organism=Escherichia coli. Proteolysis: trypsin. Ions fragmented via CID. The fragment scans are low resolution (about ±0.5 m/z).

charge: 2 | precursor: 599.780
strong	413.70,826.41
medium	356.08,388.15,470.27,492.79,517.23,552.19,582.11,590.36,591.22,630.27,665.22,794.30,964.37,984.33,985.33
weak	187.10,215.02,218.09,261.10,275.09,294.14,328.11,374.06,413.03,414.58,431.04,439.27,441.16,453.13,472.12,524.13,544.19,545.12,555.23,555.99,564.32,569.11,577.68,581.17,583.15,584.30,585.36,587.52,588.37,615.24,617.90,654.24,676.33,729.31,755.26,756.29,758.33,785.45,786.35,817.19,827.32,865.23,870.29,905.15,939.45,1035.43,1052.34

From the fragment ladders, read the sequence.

Taking the precursor at m/z 599.780 with its charge of 2+, we get a neutral mass of 1197.545 Da.

y series read C-terminus first; origin at water plus a proton (19.018):
y2 294.14: +275.12 = possibly C(+57.02) + D, or F + K/Q, or K/Q + M(+15.99) (order not shown)
y3 441.16: +147.02 = F
y4 569.11: +127.95 = K/Q
y5 755.26: +186.15 = W
y6 870.29: +115.03 = D
y7 984.33: +114.04 = N
Subtract the last y ion from the whole peptide (MH+): 214.22 = possibly D + V, or L/I + T (order not shown)

b ladder, starting at 1.007 for a proton, read from the N-terminus:
b2 215.02: +214.01 = possibly D + V, or L/I + T (order not shown)
b(n) 630.27: +415.25 = residues not identified by this step
b(n) 758.33: +128.06 = K/Q
b(n) 905.15: +146.82 = F
b(n) 1052.34: +147.19 = F
From: last b ion; to: whole peptide (MH+ - H2O); difference: 128.20 = K/Q

That gives {214.01}NDW(K/Q)FF(K/Q); these steps do not settle the rest.

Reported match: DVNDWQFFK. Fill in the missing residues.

214.01: DV, 214.095 by calculation
Peptide mass: 1197.545 Da (calculated).

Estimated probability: 0.99
Fragment annotation: 187.10 (a2) | 215.02 (b2) | 294.14 (y2) | 441.16 (y3) | 492.79 (y7^2+) | 552.19 (y4-NH3) | 569.11 (y4) | 630.27 (b5) | 755.26 (y5) | 756.29 (y5 M+1) | 758.33 (b6) | 870.29 (y6) | 905.15 (b7) | 984.33 (y7) | 985.33 (y7 M+1) | 1035.43 (b8-NH3) | 1052.34 (b8)